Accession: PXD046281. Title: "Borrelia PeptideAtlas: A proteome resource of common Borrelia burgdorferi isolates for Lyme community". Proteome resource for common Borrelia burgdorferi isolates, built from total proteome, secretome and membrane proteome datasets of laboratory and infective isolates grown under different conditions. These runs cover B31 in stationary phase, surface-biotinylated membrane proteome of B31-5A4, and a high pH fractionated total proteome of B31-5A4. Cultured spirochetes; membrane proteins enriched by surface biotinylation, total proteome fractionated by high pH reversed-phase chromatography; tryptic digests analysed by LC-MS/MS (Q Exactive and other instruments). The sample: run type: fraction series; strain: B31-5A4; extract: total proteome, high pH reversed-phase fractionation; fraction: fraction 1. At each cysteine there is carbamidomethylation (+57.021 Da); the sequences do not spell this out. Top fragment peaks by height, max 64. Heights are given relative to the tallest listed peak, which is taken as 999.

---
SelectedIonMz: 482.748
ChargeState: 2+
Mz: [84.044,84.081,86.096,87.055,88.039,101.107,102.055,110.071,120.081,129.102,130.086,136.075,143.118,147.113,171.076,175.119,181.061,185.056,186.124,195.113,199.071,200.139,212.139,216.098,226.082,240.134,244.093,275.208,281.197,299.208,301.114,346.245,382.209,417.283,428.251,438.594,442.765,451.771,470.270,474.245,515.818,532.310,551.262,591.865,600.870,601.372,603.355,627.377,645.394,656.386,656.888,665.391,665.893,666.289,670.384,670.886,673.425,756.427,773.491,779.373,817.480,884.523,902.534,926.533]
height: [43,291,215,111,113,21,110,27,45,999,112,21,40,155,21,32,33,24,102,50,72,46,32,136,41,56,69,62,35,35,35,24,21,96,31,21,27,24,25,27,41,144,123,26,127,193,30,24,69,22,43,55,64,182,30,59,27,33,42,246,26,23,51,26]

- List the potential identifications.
  GKLN[Deamidated]GTSMR (secure, 99%)

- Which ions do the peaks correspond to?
  m/z 84.08: immonium K-NH3
m/z 86.10: immonium L/I
m/z 101.11: immonium K
m/z 175.12: y1
m/z 186.12: b2
m/z 281.20: b3-H2O
m/z 299.21: b3
m/z 551.26: y5
m/z 666.29: y6
m/z 779.37: y7

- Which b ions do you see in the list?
  b2 and b3.

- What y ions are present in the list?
  y1, y5, y6 and y7.

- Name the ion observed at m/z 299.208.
  The signal at m/z 299.208 is annotated b3: the first 3 residues (GKL), charge 1+.